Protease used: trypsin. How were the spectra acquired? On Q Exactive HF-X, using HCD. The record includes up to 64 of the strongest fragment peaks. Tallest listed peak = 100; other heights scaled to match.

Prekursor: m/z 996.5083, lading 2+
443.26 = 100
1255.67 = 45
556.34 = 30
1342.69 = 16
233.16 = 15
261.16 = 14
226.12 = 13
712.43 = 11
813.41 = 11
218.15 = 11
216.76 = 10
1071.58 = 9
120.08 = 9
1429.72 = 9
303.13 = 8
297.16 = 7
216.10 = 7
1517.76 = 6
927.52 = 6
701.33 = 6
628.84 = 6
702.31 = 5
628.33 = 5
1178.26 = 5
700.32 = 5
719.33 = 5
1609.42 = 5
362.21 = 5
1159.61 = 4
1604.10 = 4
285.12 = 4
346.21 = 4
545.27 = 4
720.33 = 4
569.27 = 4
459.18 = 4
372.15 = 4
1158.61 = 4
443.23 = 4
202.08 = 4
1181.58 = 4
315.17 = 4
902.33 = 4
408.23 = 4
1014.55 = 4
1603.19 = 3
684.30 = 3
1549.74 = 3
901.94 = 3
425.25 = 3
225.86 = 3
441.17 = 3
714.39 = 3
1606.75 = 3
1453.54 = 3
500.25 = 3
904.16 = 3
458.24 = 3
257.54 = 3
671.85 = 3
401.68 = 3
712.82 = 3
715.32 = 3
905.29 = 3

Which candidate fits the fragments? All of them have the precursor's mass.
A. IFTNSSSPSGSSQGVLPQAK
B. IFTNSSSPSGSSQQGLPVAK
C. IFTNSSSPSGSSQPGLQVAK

Option A.

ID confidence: very high
Peak identities: {"immonium F": 120.08, "int(NS)": 202.08, "int(TN)": 216.10, "y_2": 218.15, "int(PQ)": 226.12, "a_2": 233.16, "b_2": 261.16, "int(TNS-H2O)": 285.12, "int(PQA)": 297.16, "int(TNS)": 303.13, "y_3": 346.21, "b_3": 362.21, "y_4-H2O": 425.25, "y_4": 443.26, "b_4-H2O": 458.24, "b_5-H2O": 545.27, "y_5": 556.34, "y_13^2": 628.33, "y_13^2 iso1": 628.84, "y_14^2": 671.85, "y_7": 712.43, "b_7-H2O": 719.33, "b_7-NH3": 720.33, "y_9": 927.52, "y_10": 1014.55, "y_11": 1071.58, "y_12": 1158.61, "y_12 iso1": 1159.61, "y_13": 1255.67, "y_14": 1342.69, "y_15": 1429.72, "b_16": 1549.74}